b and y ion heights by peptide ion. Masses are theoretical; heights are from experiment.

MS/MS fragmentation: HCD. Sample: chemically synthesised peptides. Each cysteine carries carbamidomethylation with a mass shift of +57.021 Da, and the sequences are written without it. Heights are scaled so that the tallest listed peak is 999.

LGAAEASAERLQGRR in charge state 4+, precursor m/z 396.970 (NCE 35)
-----
m/z=171.113 | RelativeIntensity=342 | annotation=b2
m/z=175.119 | RelativeIntensity=956 | annotation=y1
m/z=194.624 | RelativeIntensity=10 | annotation=y3^2+
m/z=242.150 | RelativeIntensity=81 | annotation=b3
m/z=258.654 | RelativeIntensity=8 | annotation=y4^2+
m/z=262.500 | RelativeIntensity=11 | annotation=y6^3+
m/z=315.196 | RelativeIntensity=46 | annotation=y5^2+
m/z=329.193 | RelativeIntensity=7 | annotation=y8^3+
m/z=331.220 | RelativeIntensity=10 | annotation=y2
m/z=358.204 | RelativeIntensity=30 | annotation=y9^3+
m/z=381.883 | RelativeIntensity=138 | annotation=y10^3+
m/z=388.242 | RelativeIntensity=24 | annotation=y3
m/z=393.246 | RelativeIntensity=94 | annotation=y6^2+
m/z=424.897 | RelativeIntensity=87 | annotation=y11^3+
m/z=448.576 | RelativeIntensity=156 | annotation=y12^3+
m/z=457.768 | RelativeIntensity=42 | annotation=y7^2+
m/z=472.255 | RelativeIntensity=50 | annotation=y13^3+
m/z=491.262 | RelativeIntensity=37 | annotation=y14^3+
m/z=493.286 | RelativeIntensity=144 | annotation=y8^2+
m/z=516.300 | RelativeIntensity=38 | annotation=y4
m/z=536.802 | RelativeIntensity=562 | annotation=y9^2+
m/z=572.321 | RelativeIntensity=999 | annotation=y10^2+
m/z=627.826 | RelativeIntensity=245 | annotation=b13^2+
m/z=636.842 | RelativeIntensity=496 | annotation=y11^2+
m/z=672.361 | RelativeIntensity=388 | annotation=y12^2+
-----

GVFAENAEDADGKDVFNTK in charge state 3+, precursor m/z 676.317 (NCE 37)
-----
m/z=147.113 | RelativeIntensity=999 | annotation=y1
m/z=157.097 | RelativeIntensity=535 | annotation=b2
m/z=248.160 | RelativeIntensity=363 | annotation=y2
m/z=304.166 | RelativeIntensity=362 | annotation=b3
m/z=362.203 | RelativeIntensity=298 | annotation=y3
m/z=509.272 | RelativeIntensity=318 | annotation=y4
m/z=605.291 | RelativeIntensity=246 | annotation=y11^2+
m/z=608.340 | RelativeIntensity=325 | annotation=y5
m/z=705.331 | RelativeIntensity=270 | annotation=y13^2+
m/z=723.367 | RelativeIntensity=480 | annotation=y6
m/z=762.352 | RelativeIntensity=267 | annotation=y14^2+
m/z=818.368 | RelativeIntensity=261 | annotation=b8
m/z=908.484 | RelativeIntensity=251 | annotation=y8
m/z=1023.511 | RelativeIntensity=299 | annotation=y9
m/z=1094.548 | RelativeIntensity=195 | annotation=y10
m/z=1209.575 | RelativeIntensity=246 | annotation=y11
m/z=1338.617 | RelativeIntensity=199 | annotation=y12
-----

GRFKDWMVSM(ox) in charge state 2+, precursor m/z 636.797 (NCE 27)
-----
m/z=166.053 | RelativeIntensity=360 | annotation=y1
m/z=214.130 | RelativeIntensity=23 | annotation=b2
m/z=253.085 | RelativeIntensity=999 | annotation=y2
m/z=352.154 | RelativeIntensity=171 | annotation=y3
m/z=361.198 | RelativeIntensity=10 | annotation=b3
m/z=395.703 | RelativeIntensity=14 | annotation=b6^2+
m/z=456.701 | RelativeIntensity=5 | annotation=y7^2+
m/z=461.224 | RelativeIntensity=95 | annotation=b7^2+
m/z=483.194 | RelativeIntensity=50 | annotation=y4
m/z=489.293 | RelativeIntensity=75 | annotation=b4
m/z=510.758 | RelativeIntensity=217 | annotation=b8^2+
m/z=554.274 | RelativeIntensity=146 | annotation=b9^2+
m/z=604.320 | RelativeIntensity=295 | annotation=b5
m/z=669.273 | RelativeIntensity=62 | annotation=y5
m/z=790.399 | RelativeIntensity=109 | annotation=b6
m/z=912.395 | RelativeIntensity=6 | annotation=y7
m/z=921.440 | RelativeIntensity=303 | annotation=b7
m/z=1020.508 | RelativeIntensity=635 | annotation=b8
m/z=1059.464 | RelativeIntensity=13 | annotation=y8
m/z=1107.540 | RelativeIntensity=107 | annotation=b9
-----

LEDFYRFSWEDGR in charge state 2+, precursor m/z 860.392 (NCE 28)
-----
m/z=175.119 | RelativeIntensity=86 | annotation=y1
m/z=232.140 | RelativeIntensity=999 | annotation=y2
m/z=243.134 | RelativeIntensity=26 | annotation=b2
m/z=347.167 | RelativeIntensity=124 | annotation=y3
m/z=358.161 | RelativeIntensity=36 | annotation=b3
m/z=505.229 | RelativeIntensity=27 | annotation=b4
m/z=681.815 | RelativeIntensity=687 | annotation=y10^2+
m/z=739.328 | RelativeIntensity=383 | annotation=y11^2+
m/z=749.321 | RelativeIntensity=92 | annotation=y6
m/z=824.394 | RelativeIntensity=36 | annotation=b6
m/z=896.390 | RelativeIntensity=157 | annotation=y7
m/z=1373.616 | RelativeIntensity=80 | annotation=b10
m/z=1488.643 | RelativeIntensity=509 | annotation=b11
-----